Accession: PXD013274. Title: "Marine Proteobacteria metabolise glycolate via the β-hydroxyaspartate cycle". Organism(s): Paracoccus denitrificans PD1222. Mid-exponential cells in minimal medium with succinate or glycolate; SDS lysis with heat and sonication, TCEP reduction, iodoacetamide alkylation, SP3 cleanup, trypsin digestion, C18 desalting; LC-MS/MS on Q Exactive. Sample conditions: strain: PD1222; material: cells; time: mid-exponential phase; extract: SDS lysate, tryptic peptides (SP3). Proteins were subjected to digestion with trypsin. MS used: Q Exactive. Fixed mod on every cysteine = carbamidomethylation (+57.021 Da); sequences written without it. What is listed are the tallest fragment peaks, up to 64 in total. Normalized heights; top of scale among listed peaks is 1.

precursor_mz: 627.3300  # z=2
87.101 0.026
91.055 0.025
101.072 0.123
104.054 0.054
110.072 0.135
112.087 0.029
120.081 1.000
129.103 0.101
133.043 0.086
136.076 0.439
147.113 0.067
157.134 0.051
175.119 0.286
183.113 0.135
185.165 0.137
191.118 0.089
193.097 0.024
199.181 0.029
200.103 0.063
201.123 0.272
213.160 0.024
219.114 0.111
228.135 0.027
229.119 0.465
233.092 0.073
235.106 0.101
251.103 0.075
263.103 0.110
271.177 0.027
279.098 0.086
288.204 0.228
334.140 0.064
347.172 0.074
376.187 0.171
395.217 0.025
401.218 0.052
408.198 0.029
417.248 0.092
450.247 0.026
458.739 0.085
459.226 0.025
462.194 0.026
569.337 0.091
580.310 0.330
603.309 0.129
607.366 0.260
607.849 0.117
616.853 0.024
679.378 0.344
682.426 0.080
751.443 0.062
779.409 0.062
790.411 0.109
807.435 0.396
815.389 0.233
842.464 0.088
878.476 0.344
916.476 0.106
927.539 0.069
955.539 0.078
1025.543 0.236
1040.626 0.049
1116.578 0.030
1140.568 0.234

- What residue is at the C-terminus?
  R, arginine.

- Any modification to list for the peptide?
  Negative.

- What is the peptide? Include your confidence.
  IDFAQVYELR [99%]

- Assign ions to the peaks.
  175.12	y1
288.20	y2
417.25	y3
580.31	y4
679.38	y5
807.44	y6
878.48	y7
1025.54	y8
1140.57	y9
229.12	b2
376.19	b3
271.18	y2-NH3
790.41	y6-NH3
395.22	y6-H2O^2
201.12	a2
191.12	int(FA-CO)
200.10	int(AQ)
219.11	int(FA)
228.14	int(QV)
235.11	int(DF-CO)
263.10	int(DF)
334.14	int(DFA)
347.17	int(FAQ)
101.07	immonium Q
112.09	immonium R-NH3
120.08	immonium F
136.08	immonium Y

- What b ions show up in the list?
  b2 and b3.